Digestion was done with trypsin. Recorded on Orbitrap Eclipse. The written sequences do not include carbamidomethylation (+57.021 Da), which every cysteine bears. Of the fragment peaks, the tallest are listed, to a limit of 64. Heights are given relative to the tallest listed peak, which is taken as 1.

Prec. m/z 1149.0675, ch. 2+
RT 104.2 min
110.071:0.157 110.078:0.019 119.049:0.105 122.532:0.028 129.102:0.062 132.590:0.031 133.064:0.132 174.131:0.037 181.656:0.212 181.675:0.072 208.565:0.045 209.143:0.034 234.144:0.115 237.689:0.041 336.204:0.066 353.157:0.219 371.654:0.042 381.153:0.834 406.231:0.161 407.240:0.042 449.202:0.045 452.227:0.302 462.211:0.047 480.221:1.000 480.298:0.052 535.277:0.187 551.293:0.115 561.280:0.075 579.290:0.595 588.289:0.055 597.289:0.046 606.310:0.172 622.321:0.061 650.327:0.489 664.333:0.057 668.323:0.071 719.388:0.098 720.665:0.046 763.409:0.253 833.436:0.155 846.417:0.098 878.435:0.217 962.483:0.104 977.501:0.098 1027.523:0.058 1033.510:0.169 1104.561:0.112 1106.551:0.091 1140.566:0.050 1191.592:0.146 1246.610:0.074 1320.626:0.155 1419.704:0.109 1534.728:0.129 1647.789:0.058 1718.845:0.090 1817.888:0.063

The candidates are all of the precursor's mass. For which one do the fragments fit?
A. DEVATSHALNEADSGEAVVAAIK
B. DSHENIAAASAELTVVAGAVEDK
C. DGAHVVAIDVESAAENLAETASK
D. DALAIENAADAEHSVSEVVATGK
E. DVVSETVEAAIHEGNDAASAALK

C fits best. How many b and y ions does each candidate match? 1 for A, 1 for B, 28 for C, 0 for D and 0 for E.

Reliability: high, 99%
What each peak is: 110.071: imm(H); 129.102: y1-H2O; 234.144: y2; 336.204: int HVV; 353.157: a4; 381.153: b4; 406.231: y4; 407.240: int AHVV; 452.227: a5; 462.211: b5-H2O; 480.221: b5; 535.277: y5; 551.293: a6; 561.280: b6-H2O; 579.290: b6; 588.289: y6-H2O; 597.289: b12++; 606.310: y6; 650.327: b7; 668.323: b14++; 719.388: y7; 763.409: b8; 833.436: y8; 846.417: b17++; 878.435: b9; 962.483: y9; 977.501: b10; 1027.523: y20++; 1033.510: y10; 1104.561: y11; 1106.551: b11; 1140.566: prec-NH3++; 1191.592: y12; 1246.610: b13-H2O; 1320.626: y13; 1419.704: y14; 1534.728: y15; 1647.789: y16; 1718.845: y17; 1817.888: y18